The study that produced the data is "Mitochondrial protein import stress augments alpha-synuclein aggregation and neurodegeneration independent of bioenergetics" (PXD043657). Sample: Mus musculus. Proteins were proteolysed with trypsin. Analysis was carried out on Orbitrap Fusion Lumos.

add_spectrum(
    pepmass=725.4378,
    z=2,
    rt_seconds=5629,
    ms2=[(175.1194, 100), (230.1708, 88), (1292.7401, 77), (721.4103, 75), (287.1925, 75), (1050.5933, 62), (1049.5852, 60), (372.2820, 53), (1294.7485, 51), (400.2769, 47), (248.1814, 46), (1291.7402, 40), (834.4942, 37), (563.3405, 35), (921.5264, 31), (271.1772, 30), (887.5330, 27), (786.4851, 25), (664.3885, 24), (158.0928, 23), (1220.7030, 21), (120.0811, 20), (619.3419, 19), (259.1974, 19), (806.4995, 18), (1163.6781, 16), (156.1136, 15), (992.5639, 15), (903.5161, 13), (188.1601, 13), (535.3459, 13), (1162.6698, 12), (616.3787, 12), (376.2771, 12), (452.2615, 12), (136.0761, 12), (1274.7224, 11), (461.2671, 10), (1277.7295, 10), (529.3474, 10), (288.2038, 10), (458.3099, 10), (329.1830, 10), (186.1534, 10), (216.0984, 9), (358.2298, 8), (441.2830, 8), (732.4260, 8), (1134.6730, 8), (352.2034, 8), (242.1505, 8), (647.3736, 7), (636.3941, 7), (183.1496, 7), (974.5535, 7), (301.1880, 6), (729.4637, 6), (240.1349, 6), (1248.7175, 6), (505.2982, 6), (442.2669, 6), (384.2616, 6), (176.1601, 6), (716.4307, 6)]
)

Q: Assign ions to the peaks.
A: 175.1194 (y1+); 230.1708 (cleaved tag); 721.4103 (b5+); 287.1925 (b1+); 1050.5933 (y10+); 1049.5852 (b9+); 372.2820 (a2+); 400.2769 (b2+); 834.4942 (b6+); 563.3405 (b3+); 921.5264 (b7+); 271.1772 (y2-NH3+); 887.5330 (y9+); 786.4851 (y8+); 664.3885 (b4+); 158.0928 (y1-NH3+); 259.1974 (a1+); 806.4995 (a6+); 1163.6781 (y11+); 992.5639 (b8+); 903.5161 (b7-H2O+); 535.3459 (a3+); 1162.6698 (b10+); 616.3787 (y6+); 136.0761 (immonium Y); 529.3474 (y5+); 288.2038 (y2+); 458.3099 (y4+); 329.1830 (GLSA internal); 216.0984 (SAG internal); 441.2830 (y4-NH3+); 1134.6730 (a10+); 242.1505 (AGL internal); 636.3941 (a4+); 974.5535 (b8-H2O+); 729.4637 (y7+); 384.2616 (y3-NH3+); 716.4307 (precursor-H2O++)

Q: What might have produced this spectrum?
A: (+229.16)-GIYTGLSAGLLR - 99%

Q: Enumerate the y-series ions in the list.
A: y1, y2, y4, y5, y6, y7, y8, y9, y10 and y11.

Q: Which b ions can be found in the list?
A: b1, b2, b3, b4, b5, b6, b7, b8, b9 and b10.